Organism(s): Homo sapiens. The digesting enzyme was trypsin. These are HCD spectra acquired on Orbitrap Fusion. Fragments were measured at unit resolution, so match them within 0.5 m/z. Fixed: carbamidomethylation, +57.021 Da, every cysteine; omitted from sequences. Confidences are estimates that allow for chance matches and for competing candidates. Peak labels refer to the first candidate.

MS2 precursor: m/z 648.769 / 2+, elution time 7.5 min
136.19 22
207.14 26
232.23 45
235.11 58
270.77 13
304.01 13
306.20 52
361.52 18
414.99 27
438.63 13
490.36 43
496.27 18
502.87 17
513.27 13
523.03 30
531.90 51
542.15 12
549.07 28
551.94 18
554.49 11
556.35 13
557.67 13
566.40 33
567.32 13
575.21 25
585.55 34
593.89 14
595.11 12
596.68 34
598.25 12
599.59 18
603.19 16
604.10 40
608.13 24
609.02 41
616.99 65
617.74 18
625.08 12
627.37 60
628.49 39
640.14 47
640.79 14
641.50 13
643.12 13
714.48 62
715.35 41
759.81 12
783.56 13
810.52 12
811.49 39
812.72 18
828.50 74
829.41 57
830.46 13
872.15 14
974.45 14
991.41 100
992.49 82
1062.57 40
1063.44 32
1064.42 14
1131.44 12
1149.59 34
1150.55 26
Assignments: immonium Y (136.19), a2 (207.14), y2 (232.23), b2 (235.11), b3 (306.20), y7(2+) (414.99), y4 (490.36), y8(2+) (496.27), y9(2+) (531.90), y5 (627.37), p-18(2+) (640.14), y6 (714.48), y7 (828.50), y8-17 (974.45), y8 (991.41), y9 (1062.57), y9 13C (1063.44), y10 (1149.59), y10 13C (1150.55)
Rank 1: M[Oxidation]SAYNSHEEGR
Confidence: 99%
Calculated mass: 1295.5201 Da | Share of listed intensity explained: 45% | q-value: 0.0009 | Protein match: Glycogen debranching enzyme (AGL, P35573) | Location: 581-591 | Protein's organism: Homo sapiens | Precursor neutral mass: 1295.523 Da | Termini: one end was not made by the enzyme | Order taken from the database: G10-R11